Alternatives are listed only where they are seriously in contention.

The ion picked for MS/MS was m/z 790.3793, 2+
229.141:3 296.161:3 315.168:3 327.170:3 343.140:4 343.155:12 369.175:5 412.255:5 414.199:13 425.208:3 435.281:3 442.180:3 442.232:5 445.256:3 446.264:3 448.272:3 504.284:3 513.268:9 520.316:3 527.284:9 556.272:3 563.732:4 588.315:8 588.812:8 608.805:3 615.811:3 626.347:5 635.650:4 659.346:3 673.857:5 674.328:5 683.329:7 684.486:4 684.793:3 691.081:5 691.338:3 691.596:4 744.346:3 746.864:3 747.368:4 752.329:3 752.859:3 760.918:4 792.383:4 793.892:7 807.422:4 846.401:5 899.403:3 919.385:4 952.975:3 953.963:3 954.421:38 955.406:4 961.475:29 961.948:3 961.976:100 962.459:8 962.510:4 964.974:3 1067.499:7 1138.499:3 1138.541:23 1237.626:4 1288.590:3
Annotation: 954.42 y9+ | 1067.50 y10+ | 1138.54 y11+ | 1237.63 y12+ | 683.33 y13++ | 343.16 b3+ | 442.23 b4+ | 513.27 b5+ | 626.35 b6+ | 674.33 y13-H2O++ | 425.21 b4-NH3+ | 315.17 a3+ | 412.26 int QVAI | 414.20 int DQVA
Best match: VDQVAIGSC(+57.02)TN(+0.98)SSLK
Probability correct: 0.50
Competing matches: none
Neutral mass: 1578.744 Da

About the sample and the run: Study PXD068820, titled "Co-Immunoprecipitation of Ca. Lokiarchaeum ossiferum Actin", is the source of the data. The origin of the sample is Candidatus Lokiarchaeum ossiferum. Mild formaldehyde crosslinking, detergent lysis, anti-Lokiactin or IgG magnetic-bead IP; on-bead LysC/trypsin digestion, C18 StageTips; nanoLC (Aurora C18, 60 min gradient) on timsTOF HT in DDA-PASEF mode; FragPipe label-free quantification. Conditions of this sample: material: formaldehyde-crosslinked cell lysate; treatment: anti-Lokiactin antibody pull-down; extract: immunoprecipitation, on-bead digest. Digested with trypsin. Analysis was carried out on timsTOF HT.